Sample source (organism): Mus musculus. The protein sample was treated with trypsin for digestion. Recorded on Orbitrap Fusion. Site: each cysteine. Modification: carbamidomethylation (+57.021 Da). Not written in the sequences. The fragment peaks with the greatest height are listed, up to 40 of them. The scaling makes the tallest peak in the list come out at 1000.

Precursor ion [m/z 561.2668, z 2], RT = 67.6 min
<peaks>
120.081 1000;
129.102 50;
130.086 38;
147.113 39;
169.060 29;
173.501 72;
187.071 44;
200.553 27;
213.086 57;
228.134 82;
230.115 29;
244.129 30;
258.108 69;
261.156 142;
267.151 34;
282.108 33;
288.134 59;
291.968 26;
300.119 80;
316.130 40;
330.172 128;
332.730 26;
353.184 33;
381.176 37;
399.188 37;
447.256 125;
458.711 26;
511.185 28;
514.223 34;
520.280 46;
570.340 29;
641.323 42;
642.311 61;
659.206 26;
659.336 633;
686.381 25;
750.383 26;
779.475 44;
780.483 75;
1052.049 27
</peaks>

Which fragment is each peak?
y1+ +K	147.113
y2+ +N	261.156
y4+ +SV	447.256
y6+ +PD	659.336
y6++	330.172
b2+ +[Gln->pyro-Glu]-QG	169.060
b3+ +F	316.130
y1-H2O+	129.102
y1-NH3+	130.086
y2-NH3+	244.129
y6-H2O+	641.323
y6-NH3+	642.311
a3+	288.134
internal-PD	213.086
internal-PDS-H2O	282.108
internal-PDS	300.119
internal-PDSV	399.188
Imm-F	120.081

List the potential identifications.
[Gln->pyro-Glu]-QGFFPDSVNK (secure)